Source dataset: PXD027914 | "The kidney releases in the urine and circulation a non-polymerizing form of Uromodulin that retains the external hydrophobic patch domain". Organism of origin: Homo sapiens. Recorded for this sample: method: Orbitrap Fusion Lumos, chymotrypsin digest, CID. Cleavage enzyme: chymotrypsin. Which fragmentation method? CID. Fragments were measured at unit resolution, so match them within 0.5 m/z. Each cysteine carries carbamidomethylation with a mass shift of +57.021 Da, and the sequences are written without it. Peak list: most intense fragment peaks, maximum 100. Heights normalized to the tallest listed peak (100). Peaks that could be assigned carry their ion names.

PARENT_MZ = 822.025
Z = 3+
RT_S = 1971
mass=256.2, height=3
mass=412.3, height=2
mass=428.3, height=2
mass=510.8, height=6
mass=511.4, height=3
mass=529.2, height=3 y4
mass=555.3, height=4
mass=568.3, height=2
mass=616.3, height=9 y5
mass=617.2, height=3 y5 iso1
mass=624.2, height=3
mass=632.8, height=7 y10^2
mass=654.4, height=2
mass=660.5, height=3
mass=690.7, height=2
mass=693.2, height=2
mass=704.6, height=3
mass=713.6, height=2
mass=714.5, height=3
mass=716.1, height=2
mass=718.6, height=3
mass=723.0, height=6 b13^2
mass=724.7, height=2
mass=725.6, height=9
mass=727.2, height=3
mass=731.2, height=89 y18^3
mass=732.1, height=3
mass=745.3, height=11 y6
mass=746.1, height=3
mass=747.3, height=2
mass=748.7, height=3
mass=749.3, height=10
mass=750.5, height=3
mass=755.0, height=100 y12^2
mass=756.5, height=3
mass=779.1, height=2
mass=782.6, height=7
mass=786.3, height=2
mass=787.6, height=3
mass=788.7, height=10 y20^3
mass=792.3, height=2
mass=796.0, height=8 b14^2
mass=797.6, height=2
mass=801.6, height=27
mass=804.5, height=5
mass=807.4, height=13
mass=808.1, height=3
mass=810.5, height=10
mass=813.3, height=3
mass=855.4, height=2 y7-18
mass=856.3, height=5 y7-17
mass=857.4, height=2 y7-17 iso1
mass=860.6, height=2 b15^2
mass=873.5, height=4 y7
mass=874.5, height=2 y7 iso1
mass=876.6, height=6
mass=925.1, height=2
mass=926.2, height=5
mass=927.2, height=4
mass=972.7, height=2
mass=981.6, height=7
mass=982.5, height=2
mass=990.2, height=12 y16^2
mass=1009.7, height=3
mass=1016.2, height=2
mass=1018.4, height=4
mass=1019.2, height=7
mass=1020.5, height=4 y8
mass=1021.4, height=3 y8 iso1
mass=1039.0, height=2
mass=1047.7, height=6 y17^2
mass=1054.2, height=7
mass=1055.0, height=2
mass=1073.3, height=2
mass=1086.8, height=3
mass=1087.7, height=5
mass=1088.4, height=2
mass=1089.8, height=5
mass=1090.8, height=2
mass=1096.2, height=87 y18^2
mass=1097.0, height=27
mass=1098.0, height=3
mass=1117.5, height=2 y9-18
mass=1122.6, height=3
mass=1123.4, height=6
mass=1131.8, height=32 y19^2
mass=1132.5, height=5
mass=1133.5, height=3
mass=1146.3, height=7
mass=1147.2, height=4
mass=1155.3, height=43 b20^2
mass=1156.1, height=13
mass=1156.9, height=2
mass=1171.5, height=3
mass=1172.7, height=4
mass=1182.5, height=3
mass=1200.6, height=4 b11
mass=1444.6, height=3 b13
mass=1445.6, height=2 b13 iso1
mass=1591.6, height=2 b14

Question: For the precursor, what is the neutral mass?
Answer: Using (m/z − 1.00728) × 3, the mass is 2463.053 Da.

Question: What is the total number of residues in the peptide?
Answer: 21 residues long.

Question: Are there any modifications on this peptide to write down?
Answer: None to report.

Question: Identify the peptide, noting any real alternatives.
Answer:
1. TTAPDQVDKEDEDFQESNKMH [very high, 99%]